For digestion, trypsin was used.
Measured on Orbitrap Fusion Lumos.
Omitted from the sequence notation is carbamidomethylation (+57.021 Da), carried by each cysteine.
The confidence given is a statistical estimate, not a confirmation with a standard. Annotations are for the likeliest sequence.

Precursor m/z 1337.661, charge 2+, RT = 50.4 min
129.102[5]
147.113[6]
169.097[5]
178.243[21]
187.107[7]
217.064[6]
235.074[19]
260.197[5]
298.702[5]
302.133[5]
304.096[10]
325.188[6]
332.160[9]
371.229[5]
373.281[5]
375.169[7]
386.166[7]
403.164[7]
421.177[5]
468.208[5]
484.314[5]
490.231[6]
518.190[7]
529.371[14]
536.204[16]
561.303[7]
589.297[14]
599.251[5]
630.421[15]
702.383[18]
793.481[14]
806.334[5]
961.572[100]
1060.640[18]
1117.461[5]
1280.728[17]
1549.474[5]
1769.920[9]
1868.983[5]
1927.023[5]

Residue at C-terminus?
It is lysine (K).

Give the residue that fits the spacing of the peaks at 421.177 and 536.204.
A gap of 115.027 fits aspartate (D), residue mass 115.027.

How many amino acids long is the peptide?
Length: 26 residues.

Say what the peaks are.
y1-H2O+ 129.102, y1+ 147.113, internal PA 169.097, internal SV 187.107, b2-H2O+ 217.064, b2+ 235.074, y2+ 260.197, internal SVD 302.133, b3-H2O+ 304.096, internal PAY 332.160, internal TGVL 371.229, y3+ 373.281, internal DVNG 386.166, b4-H2O+ 403.164, b4+ 421.177, internal PAYTG 490.231, b5-H2O+ 518.190, y5+ 529.371, b5+ 536.204, internal PAYTGV 589.297, y6+ 630.421, y7+ 793.481, b8+ 806.334, y9+ 961.572, y10+ 1060.640, y12+ 1280.728, y17+ 1769.920, y18+ 1868.983

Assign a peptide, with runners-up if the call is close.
{"M(+15.99)SSVDVNGVGNGNFGYVPAYTGVLLK": 0.99}

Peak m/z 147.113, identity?
The m/z 147.113 peak is y1+, meaning the last residue (K), charge 1+.

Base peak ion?
m/z 961.572 = y9+; the last 9 residues (PAYTGVLLK), charge 1+.

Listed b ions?
b2, b4, b5 and b8.

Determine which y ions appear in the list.
y1, y2, y3, y5, y6, y7, y9, y10, y12, y17 and y18.